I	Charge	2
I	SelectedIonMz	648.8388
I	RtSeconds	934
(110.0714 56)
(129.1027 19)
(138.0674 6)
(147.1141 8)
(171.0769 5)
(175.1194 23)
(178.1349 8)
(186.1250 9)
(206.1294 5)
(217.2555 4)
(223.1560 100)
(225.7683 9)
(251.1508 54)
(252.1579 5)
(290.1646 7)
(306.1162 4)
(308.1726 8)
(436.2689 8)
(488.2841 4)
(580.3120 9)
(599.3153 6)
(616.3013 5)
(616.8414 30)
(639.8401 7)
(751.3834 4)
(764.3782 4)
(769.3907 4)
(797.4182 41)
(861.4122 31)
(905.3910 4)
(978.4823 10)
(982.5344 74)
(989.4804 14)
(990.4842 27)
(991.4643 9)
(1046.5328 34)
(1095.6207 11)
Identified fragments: 175.1194 = y1 +R, 488.2841 = y4 +EIA, 861.4122 = y7 +PM[Oxidation]E, 1046.5328 = y9 +GK, 580.3120 = y10 2+ +I, 251.1508 = b2 +HI, 308.1726 = b3 +G, 436.2689 = b4 +K, 599.3153 = y5-H2O, 797.4182 = y7-CH4SO, 982.5344 = y9-CH4SO, 1095.6207 = y10-CH4SO, 290.1646 = b3-H2O, 223.1560 = a2, 616.8414 = precursor-CH4SO 2+, 639.8401 = precursor-H2O 2+, 186.1250 = internal GK, 110.0714 = immonium H
Sequence: HIGKPM[Oxidation]EEIAR
Assignment confidence: 99%
Modifications: oxidation on M6
Chemical formula: C55H93N17O17S
Mass error: -2.0 ppm
Intensity explained: 77%
Bonds covered: 6 of 10

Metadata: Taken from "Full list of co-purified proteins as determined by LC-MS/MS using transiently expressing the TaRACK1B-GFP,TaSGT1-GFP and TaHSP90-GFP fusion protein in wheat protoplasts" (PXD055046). Sample source (organism): Triticum aestivum. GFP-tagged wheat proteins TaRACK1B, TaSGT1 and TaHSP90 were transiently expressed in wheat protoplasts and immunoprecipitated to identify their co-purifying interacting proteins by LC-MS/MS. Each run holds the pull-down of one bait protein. Recorded for this sample: material: protoplasts; genotype: transient expression of TaSGT1-GFP; treatment: bait TaSGT1-GFP; time: 16 h after transfection; extract: immunoprecipitation eluate. Cleaved with trypsin. The data were collected using HCD fragmentation.